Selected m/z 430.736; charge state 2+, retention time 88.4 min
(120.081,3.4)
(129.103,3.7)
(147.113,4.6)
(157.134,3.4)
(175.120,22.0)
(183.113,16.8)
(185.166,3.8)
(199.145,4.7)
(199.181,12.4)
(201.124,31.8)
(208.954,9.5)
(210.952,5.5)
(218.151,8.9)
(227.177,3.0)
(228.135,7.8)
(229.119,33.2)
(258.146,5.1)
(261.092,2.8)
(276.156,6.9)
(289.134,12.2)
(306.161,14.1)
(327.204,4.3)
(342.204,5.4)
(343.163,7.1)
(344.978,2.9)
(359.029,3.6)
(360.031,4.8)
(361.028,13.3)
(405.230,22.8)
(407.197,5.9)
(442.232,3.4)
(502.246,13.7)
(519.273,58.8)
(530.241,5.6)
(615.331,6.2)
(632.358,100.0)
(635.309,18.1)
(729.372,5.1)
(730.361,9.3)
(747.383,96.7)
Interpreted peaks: 175.120: y1; 201.124: a2; 228.135: int. LN; 229.119: b2; 289.134: y2-NH3; 306.161: y2; 327.204: int. LNV; 342.204: b3; 343.163: int. DLN; 405.230: y3; 442.232: int. DLNV; 502.246: y4-NH3; 519.273: y4; 615.331: y5-NH3; 632.358: y5; 729.372: y6-H2O; 730.361: y6-NH3; 747.383: y6
Candidate: LDLNVMR
Confidence: confident, 99%
Mods: none
Share of listed intensity explained: 75%
Bond coverage: 6 of 6
Protein: DUF148 domain-containing protein (CELE_Y47G6A.15, Q65XX4)
Protein's organism: Caenorhabditis elegans
Stretches of unproven order: none

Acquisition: The biological source of the sample is Caenorhabditis elegans. About 1,500 worms per replicate were lysed with SDS/guanidinium buffer, sonicated with glass beads, reduced, alkylated and digested by SP3. Label-free DDA HCD nanoLC-MS/MS used a 2 h gradient on a 50 cm C18 column with an Orbitrap Fusion Lumos. Recorded for this sample: material: whole body; genotype: wild type; treatment: Escherichia coli OP50 (control); time: 12 h post L4 (young adult); medium: peptone-free medium plates. Digest: trypsin. For these measurements the instrument was Orbitrap Fusion Lumos and fragmentation was done by HCD.